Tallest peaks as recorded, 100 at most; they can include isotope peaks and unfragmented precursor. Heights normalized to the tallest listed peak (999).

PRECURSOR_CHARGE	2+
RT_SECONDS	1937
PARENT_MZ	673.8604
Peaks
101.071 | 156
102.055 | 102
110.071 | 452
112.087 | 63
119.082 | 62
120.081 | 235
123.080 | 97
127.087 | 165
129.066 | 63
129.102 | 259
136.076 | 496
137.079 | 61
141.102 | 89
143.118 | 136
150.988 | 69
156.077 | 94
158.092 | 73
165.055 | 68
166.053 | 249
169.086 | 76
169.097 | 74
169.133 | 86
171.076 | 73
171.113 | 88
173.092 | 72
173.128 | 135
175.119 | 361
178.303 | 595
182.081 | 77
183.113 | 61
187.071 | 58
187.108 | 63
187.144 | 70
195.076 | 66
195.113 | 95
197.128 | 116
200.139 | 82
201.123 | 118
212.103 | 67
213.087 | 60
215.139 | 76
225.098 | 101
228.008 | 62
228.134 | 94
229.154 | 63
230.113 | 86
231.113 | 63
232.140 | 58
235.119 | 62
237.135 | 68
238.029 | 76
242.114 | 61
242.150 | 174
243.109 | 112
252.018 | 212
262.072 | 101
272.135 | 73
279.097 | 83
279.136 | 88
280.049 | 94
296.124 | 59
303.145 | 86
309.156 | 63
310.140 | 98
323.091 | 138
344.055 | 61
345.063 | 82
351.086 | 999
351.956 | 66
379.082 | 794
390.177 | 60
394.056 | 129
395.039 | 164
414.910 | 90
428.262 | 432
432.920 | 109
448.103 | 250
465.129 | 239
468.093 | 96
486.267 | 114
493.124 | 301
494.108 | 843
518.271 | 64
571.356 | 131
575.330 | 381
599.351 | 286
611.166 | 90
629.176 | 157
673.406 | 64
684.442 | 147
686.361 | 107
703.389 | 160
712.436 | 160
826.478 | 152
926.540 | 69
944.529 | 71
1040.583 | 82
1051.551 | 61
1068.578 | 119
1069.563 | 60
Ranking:
* RDITIINQNIM(ox): 0.75
Fragment annotation: {"101.07": "imm. Q", "102.06": "y1-CH4SO+", "112.09": "imm. R-NH3", "166.05": "y1+", "215.14": "y2-CH4SO+", "272.14": "b2+", "279.14": "y2+", "486.27": "b4+", "571.36": "a5+", "599.35": "b5+", "684.44": "a6+", "712.44": "b6+", "826.48": "b7+", "1040.58": "a9+", "1051.55": "b9-NH3+", "1068.58": "b9+"}

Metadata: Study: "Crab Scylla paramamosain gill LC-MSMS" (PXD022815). The analysed material came from Scylla paramamosain. enzyme=trypsin. The peptide ions were fragmented by HCD; the mass spectrometer was Orbitrap Fusion Lumos.